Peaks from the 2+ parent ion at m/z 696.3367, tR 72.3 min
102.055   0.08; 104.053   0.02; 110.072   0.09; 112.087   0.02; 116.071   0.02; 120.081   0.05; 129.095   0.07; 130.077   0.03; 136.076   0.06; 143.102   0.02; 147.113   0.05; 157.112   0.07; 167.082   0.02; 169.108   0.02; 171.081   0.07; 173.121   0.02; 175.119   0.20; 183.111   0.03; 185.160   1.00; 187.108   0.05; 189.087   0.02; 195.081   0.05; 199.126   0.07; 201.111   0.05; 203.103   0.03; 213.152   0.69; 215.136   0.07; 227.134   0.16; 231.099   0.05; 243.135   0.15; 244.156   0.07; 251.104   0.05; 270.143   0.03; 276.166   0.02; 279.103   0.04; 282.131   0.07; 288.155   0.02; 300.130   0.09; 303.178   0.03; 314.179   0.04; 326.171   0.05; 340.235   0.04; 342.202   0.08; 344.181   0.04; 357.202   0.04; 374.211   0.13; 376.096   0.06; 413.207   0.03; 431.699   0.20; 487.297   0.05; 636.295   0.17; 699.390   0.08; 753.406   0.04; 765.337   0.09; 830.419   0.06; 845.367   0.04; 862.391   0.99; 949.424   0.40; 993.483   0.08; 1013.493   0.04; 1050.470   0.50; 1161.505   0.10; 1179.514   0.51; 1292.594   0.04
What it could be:
1) VLETSPEC(mmts)IAQR	99%
Mods: methylthio (MMTS) blocking on C8
Formula: C57H98N16O20S2
Calculated monoisotopic mass: 1390.6585 Da
Mass error: +0.3 ppm
Bonds covered: 11 of 11
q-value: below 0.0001
Protein: LTD domain-containing protein (LOC416755, A0A8V0Z0T4)
Protein's organism: Gallus gallus
Matched peaks: {"862.39": "y7+", "1179.51": "y10+", "1050.47": "y9+", "949.42": "y8+", "175.12": "y1+", "431.70": "y7++", "636.30": "y5+", "243.14": "LE internal", "374.21": "y3+", "1161.51": "y10-H2O+", "765.34": "y6+", "342.20": "b3+", "102.06": "immonium E", "326.17": "LET-H2O internal", "487.30": "y4+", "231.10": "ET internal", "1292.59": "y11+", "845.37": "y7-NH3+", "344.18": "LET internal", "303.18": "y2+", "203.10": "ET-CO internal", "112.09": "immonium R-NH3", "189.09": "TS internal"}

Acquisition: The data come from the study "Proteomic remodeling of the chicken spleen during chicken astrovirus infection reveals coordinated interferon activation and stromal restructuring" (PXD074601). organism=Gallus gallus. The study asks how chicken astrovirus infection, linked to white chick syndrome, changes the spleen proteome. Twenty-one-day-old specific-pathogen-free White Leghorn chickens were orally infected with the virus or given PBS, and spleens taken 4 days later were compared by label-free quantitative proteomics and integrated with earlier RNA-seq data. Sample conditions: strain: specific-pathogen-free White Leghorn; material: spleen; time: 4 days post-infection. Digest: trypsin. Source instrument: Q Exactive.